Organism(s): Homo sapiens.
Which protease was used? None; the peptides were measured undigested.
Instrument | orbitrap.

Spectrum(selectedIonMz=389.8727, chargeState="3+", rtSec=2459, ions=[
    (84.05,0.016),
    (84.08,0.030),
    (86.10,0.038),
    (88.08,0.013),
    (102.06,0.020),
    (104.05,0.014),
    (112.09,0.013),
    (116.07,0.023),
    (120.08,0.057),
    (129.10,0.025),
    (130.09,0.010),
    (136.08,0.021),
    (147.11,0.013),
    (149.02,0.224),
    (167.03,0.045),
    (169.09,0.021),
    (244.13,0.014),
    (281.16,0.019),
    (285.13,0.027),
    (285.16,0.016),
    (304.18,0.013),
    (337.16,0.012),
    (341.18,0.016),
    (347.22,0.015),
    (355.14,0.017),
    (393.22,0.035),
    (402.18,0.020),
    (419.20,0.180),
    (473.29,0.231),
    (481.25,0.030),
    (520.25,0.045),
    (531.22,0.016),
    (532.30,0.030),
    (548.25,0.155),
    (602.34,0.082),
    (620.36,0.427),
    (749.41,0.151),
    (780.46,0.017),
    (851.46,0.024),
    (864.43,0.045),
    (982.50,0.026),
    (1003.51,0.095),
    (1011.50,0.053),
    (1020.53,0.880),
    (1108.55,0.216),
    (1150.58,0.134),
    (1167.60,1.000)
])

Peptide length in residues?
It has 9 residues.

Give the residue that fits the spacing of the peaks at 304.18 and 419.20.
Gap: 115.02 | Match: aspartate (D) | Residue mass: 115.03

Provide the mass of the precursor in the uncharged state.
Computed: 1166.596 Da. Method: (m/z − 1.00728) × 3.

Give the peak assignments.
ion	m/z
y3 +ARF	393.22
y5 +AR	620.36
y6 +E	749.41
y7 +D	864.43
y8 +F	1011.50
b2 +RF	304.18
b3 +D	419.20
b4 +E	548.25
y4-NH3	532.30
b3-NH3	402.18
b4-NH3	531.22
a4	520.25
prec	1167.60
imm(E-H2O)	84.05
imm(E)	102.06
imm(R-NH3)	112.09
imm(F)	120.08

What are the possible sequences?
RFDEARARF
P(correct): 99%
Not ruled out: none

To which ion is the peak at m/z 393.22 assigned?
The signal at m/z 393.22 corresponds to y3, namely the last 3 residues (ARF), charge 1+.

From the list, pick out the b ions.
b2, b3 and b4.

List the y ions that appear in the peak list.
y3, y5, y6, y7 and y8.